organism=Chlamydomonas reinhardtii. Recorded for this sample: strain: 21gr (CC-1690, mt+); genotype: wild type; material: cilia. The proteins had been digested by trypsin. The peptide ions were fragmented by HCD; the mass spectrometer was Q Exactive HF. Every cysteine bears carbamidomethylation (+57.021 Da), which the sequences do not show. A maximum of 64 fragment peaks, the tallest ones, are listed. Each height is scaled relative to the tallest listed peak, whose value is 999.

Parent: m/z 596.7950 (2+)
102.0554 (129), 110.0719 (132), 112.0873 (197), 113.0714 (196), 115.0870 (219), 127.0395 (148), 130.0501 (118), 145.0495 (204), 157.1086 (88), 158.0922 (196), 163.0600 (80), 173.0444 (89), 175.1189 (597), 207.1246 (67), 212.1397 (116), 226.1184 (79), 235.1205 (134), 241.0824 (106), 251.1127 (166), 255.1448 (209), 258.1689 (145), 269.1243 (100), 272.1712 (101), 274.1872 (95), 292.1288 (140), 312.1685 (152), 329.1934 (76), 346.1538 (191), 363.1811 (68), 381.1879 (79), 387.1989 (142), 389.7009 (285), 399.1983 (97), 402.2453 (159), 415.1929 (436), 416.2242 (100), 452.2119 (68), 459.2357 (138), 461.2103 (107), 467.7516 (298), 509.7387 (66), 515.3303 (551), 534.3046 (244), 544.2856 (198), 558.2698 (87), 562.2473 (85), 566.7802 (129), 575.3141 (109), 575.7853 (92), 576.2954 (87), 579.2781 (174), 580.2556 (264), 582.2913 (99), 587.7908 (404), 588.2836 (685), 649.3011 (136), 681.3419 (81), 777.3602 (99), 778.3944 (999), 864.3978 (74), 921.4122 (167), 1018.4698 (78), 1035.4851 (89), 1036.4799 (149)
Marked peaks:
- 175.1189: y1+ +R
- 272.1712: y2+ +P
- 329.1934: y3+ +G
- 416.2242: y4+ +S
- 544.2856: y5+ +Q
- 681.3419: y6+ +H
- 778.3944: y7+ +P
- 389.7009: y7++
- 467.7516: y8++ +R
- 130.0501: b1+ +[+42.0106]-S
- 415.1929: b3+ +ER
- 649.3011: b5+ +PH
- 777.3602: b6+ +Q
- 864.3978: b7+ +S
- 921.4122: b8+ +G
- 461.2103: b8++
- 1018.4698: b9+ +P
- 509.7387: b9++
- 157.1086: y1-H2O+
- 158.0922: y1-NH3+
- 255.1448: y2-NH3+
- 312.1685: y3-NH3+
- 399.1983: y4-NH3+
- 381.1879: y7-NH3++
- 459.2357: y8-NH3++
- 241.0824: b2-H2O+
- 102.0554: a1+
- 387.1989: a3+
- 587.7908: p-H2O++
- 588.2836: p-NH3++
- 207.1246: internal PH-CO
- 235.1205: internal PH
- 110.0719: imm. H
- 112.0873: imm. R-NH3
Proposed sequence: [+42.0106]-SERPHQSGPR
Match confidence: firm
Runners-up: -
Modified residues: acetylation on the N-terminus
Calculated mass: 1191.5745 Da
Mass error: +0.8 ppm
Cleavages seen: 9 of 9
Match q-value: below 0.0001
Protein match: Uncharacterized protein (CHLRE_14g612250v5, A0A2K3CXB9)
Residues: 2-11
Taxon: Chlamydomonas reinhardtii
Neutral mass: 1191.575 Da
Order taken from the database: none